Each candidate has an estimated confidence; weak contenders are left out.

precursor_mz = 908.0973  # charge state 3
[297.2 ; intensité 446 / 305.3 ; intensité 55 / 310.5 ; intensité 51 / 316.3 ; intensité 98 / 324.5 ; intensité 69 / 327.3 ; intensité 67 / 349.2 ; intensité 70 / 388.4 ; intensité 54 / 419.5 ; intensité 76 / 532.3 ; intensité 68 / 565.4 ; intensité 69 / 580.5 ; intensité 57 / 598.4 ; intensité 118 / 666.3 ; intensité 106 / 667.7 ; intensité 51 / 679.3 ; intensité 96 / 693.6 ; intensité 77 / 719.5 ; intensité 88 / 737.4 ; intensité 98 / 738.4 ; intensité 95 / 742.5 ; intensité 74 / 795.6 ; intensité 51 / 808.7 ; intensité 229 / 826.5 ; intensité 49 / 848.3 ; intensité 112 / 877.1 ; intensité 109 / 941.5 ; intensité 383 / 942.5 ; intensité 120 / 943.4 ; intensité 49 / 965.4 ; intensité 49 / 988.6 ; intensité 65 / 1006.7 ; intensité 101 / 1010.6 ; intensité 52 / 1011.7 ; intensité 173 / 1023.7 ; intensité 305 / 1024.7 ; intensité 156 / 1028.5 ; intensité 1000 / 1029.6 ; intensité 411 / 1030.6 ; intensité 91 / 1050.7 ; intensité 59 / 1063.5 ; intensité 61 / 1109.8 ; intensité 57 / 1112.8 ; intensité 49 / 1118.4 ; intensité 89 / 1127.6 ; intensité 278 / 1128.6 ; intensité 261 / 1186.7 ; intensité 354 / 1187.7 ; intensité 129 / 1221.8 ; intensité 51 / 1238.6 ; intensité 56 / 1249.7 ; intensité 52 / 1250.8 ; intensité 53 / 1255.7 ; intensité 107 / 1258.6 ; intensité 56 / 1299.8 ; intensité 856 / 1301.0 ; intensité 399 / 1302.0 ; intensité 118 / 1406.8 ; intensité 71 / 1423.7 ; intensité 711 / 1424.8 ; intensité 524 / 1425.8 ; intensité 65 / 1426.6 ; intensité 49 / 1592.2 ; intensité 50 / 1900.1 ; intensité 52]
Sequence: [+304.2054]-M[+15.9949]LTAATNYLPAQVSDM[+31.9898]MNQDR (tentative, 55%) / [+304.2054]-M[+15.9949]LTAATNYLPAQVSDMM[+31.9898]NQDR (speculative, 30%)
Too few site-determining ions to place the modification firmly.
Protein: WD repeat domain, phosphoinositide interacting 1 (Wipi1, A0A8L2Q1U4) | Location: 282-302 | Neutral mass: 2721.270 Da
Interpreted peaks, assuming the first:
y_4	532.3
b_2	565.4
b_4-H2O	719.5
b_5	808.7
y_6	826.5
b_13++	848.3
y_7	941.5
y_7 13C	942.5
b_7-NH3	1006.7
y_8-H2O	1010.6
b_7	1023.7
b_7 13C	1024.7
y_8	1028.5
y_8 13C	1029.6
y_9	1127.6
b_8	1186.7
b_8 13C	1187.7
y_10-NH3	1238.6
y_10	1255.7
b_9	1299.8
b_9 13C	1301.0
y_12	1423.7
y_12 13C	1424.8

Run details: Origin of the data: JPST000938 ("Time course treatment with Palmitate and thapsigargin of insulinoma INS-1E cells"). The sample was sourced from Rattus rattus. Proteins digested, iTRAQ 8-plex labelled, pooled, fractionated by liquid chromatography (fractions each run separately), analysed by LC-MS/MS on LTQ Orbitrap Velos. Sample details: material: INS-1E insulinoma cells; strain: INS-1E. Digestion was done with trypsin. MS instrument: LTQ Orbitrap Velos | fragmentation: CID. MS2 resolution: low (0.5 m/z tolerance).